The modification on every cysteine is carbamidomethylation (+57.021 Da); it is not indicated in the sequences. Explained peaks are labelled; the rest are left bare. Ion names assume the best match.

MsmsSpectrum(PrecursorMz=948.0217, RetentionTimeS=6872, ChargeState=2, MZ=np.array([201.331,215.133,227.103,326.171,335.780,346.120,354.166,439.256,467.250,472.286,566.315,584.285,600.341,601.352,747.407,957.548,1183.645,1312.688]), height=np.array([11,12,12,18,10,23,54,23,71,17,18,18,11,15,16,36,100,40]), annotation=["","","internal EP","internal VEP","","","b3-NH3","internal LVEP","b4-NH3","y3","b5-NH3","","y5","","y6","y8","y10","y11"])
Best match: QEILVEPEPLFGAPK[Lactyl]R [about even]

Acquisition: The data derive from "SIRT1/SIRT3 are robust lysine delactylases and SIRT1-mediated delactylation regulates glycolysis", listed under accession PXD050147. Sample from Homo sapiens. Conditions of this sample: strain: HepG2; material: cells; health: hepatoblastoma; genotype: SIRT1 knockout; extract: lysine lactylation peptide enrichment (pan anti-Kla). The peptides come from proteins digested with trypsin. Fragmentation: HCD; instrument: Q Exactive HF.